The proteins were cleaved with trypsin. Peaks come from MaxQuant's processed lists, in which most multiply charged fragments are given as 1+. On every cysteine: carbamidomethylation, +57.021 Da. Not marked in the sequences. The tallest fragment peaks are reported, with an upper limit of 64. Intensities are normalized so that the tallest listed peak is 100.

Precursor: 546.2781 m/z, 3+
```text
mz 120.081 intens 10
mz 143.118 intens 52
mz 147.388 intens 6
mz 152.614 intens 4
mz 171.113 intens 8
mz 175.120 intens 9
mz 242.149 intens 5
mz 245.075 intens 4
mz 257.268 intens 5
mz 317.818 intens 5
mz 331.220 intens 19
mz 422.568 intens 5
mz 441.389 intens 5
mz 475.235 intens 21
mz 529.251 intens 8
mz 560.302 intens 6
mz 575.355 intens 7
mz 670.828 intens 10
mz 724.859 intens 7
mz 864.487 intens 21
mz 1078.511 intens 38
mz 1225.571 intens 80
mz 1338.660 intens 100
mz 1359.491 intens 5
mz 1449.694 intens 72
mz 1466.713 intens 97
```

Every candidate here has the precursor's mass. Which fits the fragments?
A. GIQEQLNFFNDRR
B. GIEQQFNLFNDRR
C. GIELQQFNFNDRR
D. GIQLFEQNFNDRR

Answer D: GIQLFEQNFNDRR.

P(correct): 99%
What each peak is: imm(F) = 120.081, a_2 = 143.118, b_2 = 171.113, y_1 = 175.120, internal IQ = 242.149, y_2 = 331.220, y_7++ = 475.235, y_11-H2O++ = 724.859, y_8 = 1078.511, y_9 = 1225.571, y_10 = 1338.660, y_11-NH3 = 1449.694, y_11 = 1466.713